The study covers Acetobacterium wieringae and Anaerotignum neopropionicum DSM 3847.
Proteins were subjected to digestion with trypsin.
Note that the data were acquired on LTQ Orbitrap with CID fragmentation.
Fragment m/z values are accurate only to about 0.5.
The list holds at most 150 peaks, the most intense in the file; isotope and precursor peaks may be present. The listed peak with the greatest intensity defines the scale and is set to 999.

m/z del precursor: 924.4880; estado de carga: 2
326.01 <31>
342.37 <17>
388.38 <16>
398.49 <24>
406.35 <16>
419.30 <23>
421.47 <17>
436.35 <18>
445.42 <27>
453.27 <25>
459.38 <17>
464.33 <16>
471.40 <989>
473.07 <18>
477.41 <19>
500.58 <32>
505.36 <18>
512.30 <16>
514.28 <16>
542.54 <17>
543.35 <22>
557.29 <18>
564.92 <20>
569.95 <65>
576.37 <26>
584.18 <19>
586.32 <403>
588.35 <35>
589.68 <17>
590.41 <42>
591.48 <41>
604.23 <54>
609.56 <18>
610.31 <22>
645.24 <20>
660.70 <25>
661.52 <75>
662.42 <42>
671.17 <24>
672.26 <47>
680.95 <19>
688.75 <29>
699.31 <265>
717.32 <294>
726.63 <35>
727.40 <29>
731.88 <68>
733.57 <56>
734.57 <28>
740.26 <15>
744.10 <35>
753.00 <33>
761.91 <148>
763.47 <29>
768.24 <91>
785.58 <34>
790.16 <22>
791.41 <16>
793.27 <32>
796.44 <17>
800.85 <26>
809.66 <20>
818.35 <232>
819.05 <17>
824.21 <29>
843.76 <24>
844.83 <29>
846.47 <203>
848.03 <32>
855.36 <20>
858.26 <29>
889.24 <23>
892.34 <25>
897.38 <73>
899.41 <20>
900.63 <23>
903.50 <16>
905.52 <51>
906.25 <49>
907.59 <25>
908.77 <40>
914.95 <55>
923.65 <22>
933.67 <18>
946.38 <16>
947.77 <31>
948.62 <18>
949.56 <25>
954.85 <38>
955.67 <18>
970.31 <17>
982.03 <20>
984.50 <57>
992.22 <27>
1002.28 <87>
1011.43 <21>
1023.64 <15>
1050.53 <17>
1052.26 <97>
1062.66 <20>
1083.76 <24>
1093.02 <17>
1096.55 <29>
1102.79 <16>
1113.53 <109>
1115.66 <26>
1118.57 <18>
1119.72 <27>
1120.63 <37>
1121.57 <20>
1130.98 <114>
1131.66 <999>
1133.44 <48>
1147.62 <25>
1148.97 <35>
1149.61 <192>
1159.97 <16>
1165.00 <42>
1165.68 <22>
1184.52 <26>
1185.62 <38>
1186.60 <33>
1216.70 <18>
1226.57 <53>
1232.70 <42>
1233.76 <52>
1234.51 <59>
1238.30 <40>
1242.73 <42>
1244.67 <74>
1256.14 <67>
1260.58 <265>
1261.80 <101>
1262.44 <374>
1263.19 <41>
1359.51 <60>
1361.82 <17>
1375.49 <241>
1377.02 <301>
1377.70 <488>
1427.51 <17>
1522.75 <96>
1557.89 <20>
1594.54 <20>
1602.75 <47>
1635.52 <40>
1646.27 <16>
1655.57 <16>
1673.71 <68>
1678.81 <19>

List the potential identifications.
VILFDEPTSFLDPQAR
Confidence: secure, 99%
Other contenders: none found

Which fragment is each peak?
445.42 [a4], 453.27 [y4-H2O], 471.40 [y4], 586.32 [y5], 588.35 [b5], 699.31 [y6 or b6-H2O], 717.32 [b6], 761.91 [y13^2], 818.35 [y14^2], 846.47 [y7], 897.38 [b8-H2O], 984.50 [b9-H2O], 1002.28 [b9], 1113.53 [y10-H2O], 1131.66 [y10], 1149.61 [b10], 1244.67 [b11-H2O], 1260.58 [y11], 1262.44 [b11], 1375.49 [y12], 1377.70 [b12], 1522.75 [y13], 1602.75 [b14], 1673.71 [b15]

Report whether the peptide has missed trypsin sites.
None.

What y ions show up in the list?
y4, y5, y7, y10, y11, y12, y13 and y14.